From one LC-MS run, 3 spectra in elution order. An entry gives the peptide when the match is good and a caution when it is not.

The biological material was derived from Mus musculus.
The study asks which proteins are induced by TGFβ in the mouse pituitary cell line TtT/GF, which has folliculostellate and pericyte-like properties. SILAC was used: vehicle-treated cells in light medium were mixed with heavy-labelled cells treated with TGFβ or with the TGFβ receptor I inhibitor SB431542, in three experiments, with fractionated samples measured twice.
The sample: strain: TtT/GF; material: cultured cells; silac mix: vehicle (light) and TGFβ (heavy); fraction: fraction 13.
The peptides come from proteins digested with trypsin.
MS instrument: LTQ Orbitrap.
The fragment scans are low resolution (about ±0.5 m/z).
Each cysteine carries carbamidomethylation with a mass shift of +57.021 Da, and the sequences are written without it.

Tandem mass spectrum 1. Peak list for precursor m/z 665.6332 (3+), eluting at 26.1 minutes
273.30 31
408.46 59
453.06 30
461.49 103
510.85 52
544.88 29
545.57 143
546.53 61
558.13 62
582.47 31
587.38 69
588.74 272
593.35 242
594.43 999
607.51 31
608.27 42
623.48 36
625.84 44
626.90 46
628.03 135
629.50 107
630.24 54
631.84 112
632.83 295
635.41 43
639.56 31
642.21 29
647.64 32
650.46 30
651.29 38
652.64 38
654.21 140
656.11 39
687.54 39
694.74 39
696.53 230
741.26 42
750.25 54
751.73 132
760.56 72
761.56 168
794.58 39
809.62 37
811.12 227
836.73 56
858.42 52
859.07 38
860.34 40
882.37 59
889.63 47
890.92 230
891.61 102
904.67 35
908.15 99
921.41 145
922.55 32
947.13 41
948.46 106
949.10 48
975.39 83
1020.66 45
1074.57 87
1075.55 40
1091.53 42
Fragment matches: 408.46 = y3; 545.57 = y4; 761.56 = y6; 921.41 = y7; 461.49 = y7^2; 1020.66 = y8; 510.85 = y8^2; 1091.53 = y9; 628.03 = y10^2; 696.53 = y11^2; 760.56 = y12^2; 811.12 = y13^2; 890.92 = y14^2; 594.43 = y14^3; 948.46 = y15^2; 632.83 = y15^3; 741.26 = b6; 975.39 = b8; 1074.57 = b9; 794.58 = b13^2; 858.42 = b14^2; 908.15 = b15^2; 751.73 = y12-H2O^2; 922.55 = y7 iso1; 1075.55 = b9 iso1
Possible peptides: {"VDCTQHYAVCSEHQVR[Label:13C(6)]": "99%"}

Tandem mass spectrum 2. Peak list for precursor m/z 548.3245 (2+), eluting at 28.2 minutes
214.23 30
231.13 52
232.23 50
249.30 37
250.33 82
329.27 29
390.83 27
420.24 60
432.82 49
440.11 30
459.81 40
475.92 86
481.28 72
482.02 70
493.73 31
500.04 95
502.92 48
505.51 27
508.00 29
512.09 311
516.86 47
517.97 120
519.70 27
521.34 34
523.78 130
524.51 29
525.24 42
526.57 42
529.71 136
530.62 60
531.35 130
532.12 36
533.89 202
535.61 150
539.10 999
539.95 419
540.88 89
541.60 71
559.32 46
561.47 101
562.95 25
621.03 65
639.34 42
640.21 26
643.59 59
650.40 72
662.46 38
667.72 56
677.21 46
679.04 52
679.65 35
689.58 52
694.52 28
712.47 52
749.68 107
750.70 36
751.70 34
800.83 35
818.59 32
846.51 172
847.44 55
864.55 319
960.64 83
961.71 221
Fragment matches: 250.33 = y2; 535.61 = y5; 650.40 = y6; 749.68 = y7; 864.55 = y8; 961.71 = y9; 561.47 = b5; 846.51 = b8; 214.23 = b2-H2O; 329.27 = b3-H2O; 539.10 = parent-H2O^2; 750.70 = y7 iso1; 847.44 = b8 iso1
Possible peptides: {"K[Label:13C(6)]PDVDITAPK[Label:13C(6)]": "99%"}

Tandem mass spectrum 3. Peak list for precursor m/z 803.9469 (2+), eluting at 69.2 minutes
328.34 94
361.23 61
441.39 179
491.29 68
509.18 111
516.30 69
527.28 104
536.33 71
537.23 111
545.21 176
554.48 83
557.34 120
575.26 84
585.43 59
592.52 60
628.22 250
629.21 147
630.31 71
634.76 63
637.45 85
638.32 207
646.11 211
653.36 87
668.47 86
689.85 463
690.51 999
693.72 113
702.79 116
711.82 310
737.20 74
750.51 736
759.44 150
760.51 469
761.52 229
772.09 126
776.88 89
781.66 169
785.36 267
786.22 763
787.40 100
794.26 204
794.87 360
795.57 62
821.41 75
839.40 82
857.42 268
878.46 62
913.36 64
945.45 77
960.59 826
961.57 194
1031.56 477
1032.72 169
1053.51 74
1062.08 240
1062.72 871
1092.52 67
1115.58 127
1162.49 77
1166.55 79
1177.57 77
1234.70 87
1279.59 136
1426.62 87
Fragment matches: none
Possible peptides: no peptide assigned